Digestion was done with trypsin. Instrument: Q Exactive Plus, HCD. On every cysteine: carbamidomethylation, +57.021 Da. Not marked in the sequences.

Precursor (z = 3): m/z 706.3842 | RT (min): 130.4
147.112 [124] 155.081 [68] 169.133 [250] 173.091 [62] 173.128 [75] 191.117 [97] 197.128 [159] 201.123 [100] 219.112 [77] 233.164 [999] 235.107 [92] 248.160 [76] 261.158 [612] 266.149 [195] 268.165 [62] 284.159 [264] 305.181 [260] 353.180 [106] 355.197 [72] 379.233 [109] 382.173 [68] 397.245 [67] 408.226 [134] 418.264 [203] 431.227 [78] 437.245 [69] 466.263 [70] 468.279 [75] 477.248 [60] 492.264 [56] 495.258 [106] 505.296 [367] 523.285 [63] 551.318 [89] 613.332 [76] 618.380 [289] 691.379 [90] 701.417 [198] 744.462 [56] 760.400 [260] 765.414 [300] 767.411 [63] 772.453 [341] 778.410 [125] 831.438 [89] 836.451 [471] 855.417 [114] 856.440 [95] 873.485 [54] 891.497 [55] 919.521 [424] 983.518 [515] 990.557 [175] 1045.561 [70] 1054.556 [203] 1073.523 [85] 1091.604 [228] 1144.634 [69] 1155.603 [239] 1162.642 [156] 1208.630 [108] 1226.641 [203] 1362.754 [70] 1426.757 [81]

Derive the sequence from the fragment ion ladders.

Given a precursor m/z of 706.3842 and a charge of 3+, the neutral mass equals 2116.131 Da.

y series (read from the C-terminus; start 19.018, water plus a proton):
y1 147.112: +128.094 = K
y2 248.160: +101.048 = T
y3 305.181: +57.021 = G
y4 418.264: +113.083 = L/I
y5 505.296: +87.032 = S
y6 618.380: +113.084 = L/I
y7 765.414: +147.034 = M(+15.99)
y8 836.451: +71.037 = A
y9 983.518: +147.067 = F
y10 1054.556: +71.038 = A
y11 1155.603: +101.047 = T
y12 1226.641: +71.038 = A
y14 1426.757: +200.116 = a gap (could be L/I + S, or T + V, in either order)
Subtract the last y ion from the whole peptide (MH+): 690.38 = a stretch that the mass alone does not identify

Stepping through the b ions from the N-terminus, beginning from a proton (1.007):
b2 261.158: +260.151 = a gap (could be F + L/I, in either order)
b3 408.226: +147.068 = F
b4 495.258: +87.032 = S
b6 691.379: +196.121 = a gap (could be P + V, in either order)
b7 778.410: +87.031 = S
b8 891.497: +113.087 = L/I

These singly charged ions give only part of the sequence: (260.151 Da)FS(196.121 Da)SLATAFAM(ox)LSLGTK. Read L as L or I.

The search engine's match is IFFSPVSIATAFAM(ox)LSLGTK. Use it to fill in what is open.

The gap of 260.151 is IF, calculated 260.152.
The gap of 196.121 is PV, calculated 196.121.
The whole peptide comes to 2116.128 Da, against 2116.131 measured.

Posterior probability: 0.99
Fragment annotation: y1+ (147.11), int. AT-H2O (155.08), int. PV-CO (169.13), int. AT (173.09), int. AF-CO (191.12), int. PV (197.13), y4-NH3++ (201.12), int. AF (219.11), a2+ (233.16), int. FS (235.11), y2+ (248.16), b2+ (261.16), int. SPV-H2O (266.15), int. SPV (284.16), y3+ (305.18), int. FFS (382.17), int. PVSI (397.25), b3+ (408.23), y4+ (418.26), int. FSPV (431.23), int. PVSIA (468.28), b4-H2O+ (477.25), y9++ (492.26), b4+ (495.26), y5+ (505.30), y6+ (618.38), b6+ (691.38), y7-CH4SO+ (701.42), b7-H2O+ (760.40), y7+ (765.41), y8-CH4SO+ (772.45), b7+ (778.41), y8+ (836.45), b8-H2O+ (873.49), b8+ (891.50), y9-CH4SO+ (919.52), y9+ (983.52), y10-CH4SO+ (990.56), b10-H2O+ (1045.56), y10+ (1054.56), y11-CH4SO+ (1091.60), y11+ (1155.60), y12-CH4SO+ (1162.64), y12-H2O+ (1208.63), y12+ (1226.64), y14-CH4SO+ (1362.75), y14+ (1426.76)